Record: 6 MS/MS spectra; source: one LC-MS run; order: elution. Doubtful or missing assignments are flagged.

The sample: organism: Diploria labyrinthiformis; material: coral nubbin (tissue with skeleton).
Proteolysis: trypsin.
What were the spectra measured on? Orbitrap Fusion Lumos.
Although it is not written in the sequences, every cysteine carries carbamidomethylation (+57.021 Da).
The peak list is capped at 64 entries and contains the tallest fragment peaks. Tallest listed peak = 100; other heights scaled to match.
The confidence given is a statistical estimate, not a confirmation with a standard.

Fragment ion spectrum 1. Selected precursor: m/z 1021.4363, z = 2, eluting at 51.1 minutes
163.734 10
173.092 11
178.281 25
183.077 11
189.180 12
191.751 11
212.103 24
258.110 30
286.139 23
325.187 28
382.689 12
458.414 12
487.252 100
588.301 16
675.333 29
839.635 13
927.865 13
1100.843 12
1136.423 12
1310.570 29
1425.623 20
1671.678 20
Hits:
1. EAGVEMN(deam)YDEDLSTPNEK (fairly high, 85%)
Precursor mass error: +5.4 ppm
Measured neutral mass: 2040.858 Da
Peak assignments:
* 487.25 = y4
* 588.30 = y5
* 675.33 = y6
* 1310.57 = y11
* 258.11 = b3
* 183.08 = b2-H2O
* 173.09 = a2
* 212.10 = internal PN
* 286.14 = internal GVE

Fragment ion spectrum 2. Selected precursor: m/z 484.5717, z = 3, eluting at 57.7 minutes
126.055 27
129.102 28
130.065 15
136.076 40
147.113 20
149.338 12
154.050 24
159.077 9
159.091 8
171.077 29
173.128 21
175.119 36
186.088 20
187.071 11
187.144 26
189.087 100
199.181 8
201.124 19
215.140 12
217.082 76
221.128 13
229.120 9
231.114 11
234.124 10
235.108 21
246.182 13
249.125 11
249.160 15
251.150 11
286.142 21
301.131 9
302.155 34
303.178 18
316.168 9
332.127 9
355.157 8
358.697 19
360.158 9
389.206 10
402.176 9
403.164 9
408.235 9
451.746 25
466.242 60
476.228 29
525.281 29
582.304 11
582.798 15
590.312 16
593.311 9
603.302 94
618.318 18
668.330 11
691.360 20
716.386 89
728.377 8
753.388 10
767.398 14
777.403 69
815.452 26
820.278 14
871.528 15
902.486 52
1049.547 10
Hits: none found
Measured neutral mass: 1450.693 Da

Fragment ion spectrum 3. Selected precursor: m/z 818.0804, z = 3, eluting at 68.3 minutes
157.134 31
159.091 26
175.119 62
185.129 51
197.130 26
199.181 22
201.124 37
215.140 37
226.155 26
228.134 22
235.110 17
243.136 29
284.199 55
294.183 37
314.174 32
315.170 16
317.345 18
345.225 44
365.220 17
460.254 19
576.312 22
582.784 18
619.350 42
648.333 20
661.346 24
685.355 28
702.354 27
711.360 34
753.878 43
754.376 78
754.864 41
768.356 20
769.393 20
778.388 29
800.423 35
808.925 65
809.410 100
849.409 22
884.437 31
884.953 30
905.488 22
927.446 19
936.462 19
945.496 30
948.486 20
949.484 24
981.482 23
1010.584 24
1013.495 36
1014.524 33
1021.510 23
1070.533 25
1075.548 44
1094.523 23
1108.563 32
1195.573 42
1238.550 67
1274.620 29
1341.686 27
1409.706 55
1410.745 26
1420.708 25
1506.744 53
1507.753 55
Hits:
1. LAELEEFISGPN(deam)HAQIQQVGDR (medium, 65%)
2. LAELEEFISGPNHAQIQQVGDR via the M+1 peak (very low, 10%)
The 1 Da shift has two readings: isotope or deamidation.
Measured neutral mass: 2451.219 Da
Peak assignments under the best match:
* 175.12 = y1
* 702.35 = y6
* 1014.52 = y9
* 1420.71 = y13
* 1507.75 = y14
* 754.38 = y14^2
* 884.44 = y16^2
* 1013.50 = y18^2
* 185.13 = b2
* 314.17 = b3
* 945.50 = b8
* 157.13 = a2

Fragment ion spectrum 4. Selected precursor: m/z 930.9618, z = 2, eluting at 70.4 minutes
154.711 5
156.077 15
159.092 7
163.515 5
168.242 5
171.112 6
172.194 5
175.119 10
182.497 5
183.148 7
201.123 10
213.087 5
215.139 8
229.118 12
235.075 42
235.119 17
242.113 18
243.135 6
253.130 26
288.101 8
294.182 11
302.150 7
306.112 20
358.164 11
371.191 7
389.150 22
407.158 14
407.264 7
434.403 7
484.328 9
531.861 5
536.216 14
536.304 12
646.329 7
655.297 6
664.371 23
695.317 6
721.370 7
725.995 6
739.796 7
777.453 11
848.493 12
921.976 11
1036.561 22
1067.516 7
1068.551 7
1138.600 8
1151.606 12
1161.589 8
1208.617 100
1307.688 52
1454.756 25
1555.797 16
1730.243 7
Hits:
1. MSSTFVGN(deam)STAIQELFK (high, 99%)
Precursor mass error: +6.2 ppm
Measured neutral mass: 1859.909 Da
Peak assignments:
* 294.18 = y2
* 407.26 = y3
* 536.30 = y4
* 664.37 = y5
* 777.45 = y6
* 848.49 = y7
* 1036.56 = y9
* 1151.61 = y10
* 1208.62 = y11
* 1307.69 = y12
* 1454.76 = y13
* 1555.80 = y14
* 306.11 = b3
* 407.16 = b4
* 288.10 = b3-H2O
* 389.15 = b4-H2O
* 536.22 = b5-H2O
* 215.14 = internal EL-CO
* 243.14 = internal EL
* 371.19 = internal IQE

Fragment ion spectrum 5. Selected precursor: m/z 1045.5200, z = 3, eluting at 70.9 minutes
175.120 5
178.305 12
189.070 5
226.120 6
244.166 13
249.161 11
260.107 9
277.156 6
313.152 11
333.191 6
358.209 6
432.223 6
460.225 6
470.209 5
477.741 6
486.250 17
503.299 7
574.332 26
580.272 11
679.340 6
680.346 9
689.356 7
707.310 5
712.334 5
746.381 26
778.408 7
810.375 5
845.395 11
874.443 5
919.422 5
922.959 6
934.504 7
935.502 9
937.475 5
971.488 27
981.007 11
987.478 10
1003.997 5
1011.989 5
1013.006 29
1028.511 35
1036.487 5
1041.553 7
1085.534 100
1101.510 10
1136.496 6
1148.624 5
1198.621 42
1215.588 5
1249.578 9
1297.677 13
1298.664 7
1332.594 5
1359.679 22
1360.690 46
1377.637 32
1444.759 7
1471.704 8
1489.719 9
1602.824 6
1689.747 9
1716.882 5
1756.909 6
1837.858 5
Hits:
1. YLDDDTIYHLQPSGAFVIGGPQGDAGLTGR via the M+1 peak (high, 99%)
Measured neutral mass: 3133.538 Da (M+1 peak)
Peak assignments:
* 175.12 = y1
* 333.19 = y3
* 503.30 = y5
* 574.33 = y6
* 689.36 = y7
* 746.38 = y8
* 874.44 = y9
* 971.49 = y10
* 486.25 = y10^2
* 1028.51 = y11
* 1085.53 = y12
* 1198.62 = y13
* 1297.68 = y14
* 1444.76 = y15
* 1756.91 = y19
* 277.16 = b2
* 1136.50 = b9
* 1249.58 = b10
* 1377.64 = b11
* 845.40 = b15^2
* 477.74 = y10-NH3^2
* 778.41 = y17-NH3^2
* 1471.70 = b29-NH3^2
* 249.16 = a2
* 226.12 = internal QP
* 313.15 = internal QPS

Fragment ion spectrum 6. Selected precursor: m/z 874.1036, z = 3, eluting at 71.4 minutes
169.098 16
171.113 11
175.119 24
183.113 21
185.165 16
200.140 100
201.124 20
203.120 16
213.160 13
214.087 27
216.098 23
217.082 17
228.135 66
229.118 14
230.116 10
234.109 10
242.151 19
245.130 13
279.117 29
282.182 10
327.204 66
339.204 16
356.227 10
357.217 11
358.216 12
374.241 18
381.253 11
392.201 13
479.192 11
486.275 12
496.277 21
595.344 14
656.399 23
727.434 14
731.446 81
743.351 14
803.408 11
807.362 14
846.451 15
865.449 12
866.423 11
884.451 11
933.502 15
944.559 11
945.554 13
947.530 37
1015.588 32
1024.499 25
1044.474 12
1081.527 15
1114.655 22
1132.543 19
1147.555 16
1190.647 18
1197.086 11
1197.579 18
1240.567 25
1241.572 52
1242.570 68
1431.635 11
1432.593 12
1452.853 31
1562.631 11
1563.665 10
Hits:
1. NLVMSGYSPEHDVSGISDPFIQVK via the M+1 peak (fairly high, 90%)
Measured neutral mass: 2619.289 Da (M+1 peak)
Peak assignments:
* 374.24 = y3
* 731.45 = y6
* 933.50 = y8
* 1190.65 = y11
* 884.45 = y16^2
* 1081.53 = y20^2
* 228.14 = b2
* 327.20 = b3
* 357.22 = y3-NH3
* 200.14 = a2
* 358.22 = internal PFI
* 479.19 = internal PEHD
* 486.28 = internal PFIQ